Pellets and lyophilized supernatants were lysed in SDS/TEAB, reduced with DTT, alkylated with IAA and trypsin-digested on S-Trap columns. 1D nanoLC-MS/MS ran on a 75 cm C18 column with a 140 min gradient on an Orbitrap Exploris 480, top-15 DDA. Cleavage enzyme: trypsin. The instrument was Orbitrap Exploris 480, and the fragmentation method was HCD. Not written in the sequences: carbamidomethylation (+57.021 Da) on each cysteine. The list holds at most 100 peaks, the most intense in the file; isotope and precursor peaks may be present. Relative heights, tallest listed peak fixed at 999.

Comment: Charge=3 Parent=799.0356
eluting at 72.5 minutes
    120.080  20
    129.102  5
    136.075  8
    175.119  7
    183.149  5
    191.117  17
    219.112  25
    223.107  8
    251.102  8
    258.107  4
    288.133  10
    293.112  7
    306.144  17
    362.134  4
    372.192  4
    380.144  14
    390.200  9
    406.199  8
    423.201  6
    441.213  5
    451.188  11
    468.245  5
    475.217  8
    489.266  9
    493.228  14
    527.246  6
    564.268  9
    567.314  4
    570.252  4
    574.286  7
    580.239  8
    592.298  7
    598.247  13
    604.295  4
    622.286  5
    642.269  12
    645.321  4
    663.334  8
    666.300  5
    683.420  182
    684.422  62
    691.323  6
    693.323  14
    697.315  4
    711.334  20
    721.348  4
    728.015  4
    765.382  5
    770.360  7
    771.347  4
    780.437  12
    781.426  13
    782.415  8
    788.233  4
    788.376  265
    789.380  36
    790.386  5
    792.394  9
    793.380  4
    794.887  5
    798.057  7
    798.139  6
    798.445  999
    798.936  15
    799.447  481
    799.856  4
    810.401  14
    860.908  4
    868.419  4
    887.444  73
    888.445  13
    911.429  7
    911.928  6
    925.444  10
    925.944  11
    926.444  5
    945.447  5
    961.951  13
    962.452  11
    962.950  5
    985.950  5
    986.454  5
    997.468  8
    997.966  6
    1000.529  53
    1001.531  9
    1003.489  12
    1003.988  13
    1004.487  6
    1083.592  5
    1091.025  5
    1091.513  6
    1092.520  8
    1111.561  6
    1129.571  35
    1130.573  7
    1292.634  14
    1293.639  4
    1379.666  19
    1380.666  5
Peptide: ADNTATTDNASQIFGHDVFTNR, probability 0.90
Modified residues: none | Chemical formula: C100H151N31O38 | Monoisotopic mass: 2394.0836 Da | Error: +0.6 ppm | Explained intensity: 4% | Bonds covered: 7 of 21 | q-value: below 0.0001 | Measured neutral mass: 2394.085 Da | Residues the ladder does not order: A1-T4, D8-I13, G15-N21
Fragment ions:
120.080 → imm. F
175.119 → y1
794.887 → y14-NH3 2+
860.908 → y15 2+
911.429 → y16 2+
911.928 → y16 2+ isotope
945.447 → y8
961.951 → y17 2+
962.452 → y17 2+ isotope
962.950 → y17 2+ 2nd isotope
997.468 → y18 2+
997.966 → y18 2+ isotope
1092.520 → y9
Likely interfering peptide: FASYELVPSDVQDK [z=2] - b2 219.112, b3 306.144, y3 390.200, y4 489.266, b5 598.247, y5 604.295, y6 691.323, b6 711.334, y7 788.376, b7 810.401, y8 887.444, y9 1000.529, y10 1129.571, y11 1292.634, y12 1379.666